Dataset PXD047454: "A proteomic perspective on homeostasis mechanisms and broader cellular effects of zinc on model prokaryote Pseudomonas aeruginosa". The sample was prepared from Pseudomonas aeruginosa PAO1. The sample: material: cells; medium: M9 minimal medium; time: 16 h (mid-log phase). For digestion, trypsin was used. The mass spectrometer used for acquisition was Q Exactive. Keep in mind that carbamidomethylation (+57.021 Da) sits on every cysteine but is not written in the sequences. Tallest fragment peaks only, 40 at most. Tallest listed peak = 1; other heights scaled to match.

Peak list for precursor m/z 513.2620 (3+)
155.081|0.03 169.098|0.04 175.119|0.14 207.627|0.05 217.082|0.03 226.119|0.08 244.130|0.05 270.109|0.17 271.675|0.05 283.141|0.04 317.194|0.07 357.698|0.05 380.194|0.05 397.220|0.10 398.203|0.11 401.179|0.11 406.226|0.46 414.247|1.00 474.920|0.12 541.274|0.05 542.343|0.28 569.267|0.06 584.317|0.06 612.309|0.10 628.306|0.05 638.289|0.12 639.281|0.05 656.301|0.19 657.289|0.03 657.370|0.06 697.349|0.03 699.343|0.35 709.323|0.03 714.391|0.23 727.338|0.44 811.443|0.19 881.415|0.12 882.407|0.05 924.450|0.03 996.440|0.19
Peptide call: DERPASAPGDKPAAR, confident
Mods: none
Monoisotopic mass: 1536.7645 Da
Error: -0.2 ppm
Share of listed intensity explained: 93%
Bonds covered: 11 of 14
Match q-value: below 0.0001
Protein: Ribosomal large subunit pseudouridine synthase B (rluB, Q9HZ55)
Location: 351-365
Measured neutral mass: 1536.764 Da
Stretches of unproven order: E2-R3, P4-A5
Fragment ions: 155.08 = internal PG, 169.10 = internal PA, 175.12 = y1, 207.63 = y4²⁺, 217.08 = a2, 226.12 = internal APG, 244.13 = internal DK, 270.11 = internal PGD, 271.68 = y5²⁺, 317.19 = y3, 357.70 = y7²⁺, 397.22 = y4-NH3, 398.20 = internal PGDK, 401.18 = b3, 406.23 = y8²⁺, 414.25 = y4, 474.92 = y14³⁺, 541.27 = a5, 542.34 = y5, 569.27 = b5, 628.31 = a6, 638.29 = b6-H2O, 639.28 = b6-NH3, 656.30 = b6, 657.37 = y6, 699.34 = a7, 709.32 = b7-H2O, 714.39 = y7, 727.34 = b7, 811.44 = y8, 881.42 = b9, 996.44 = b10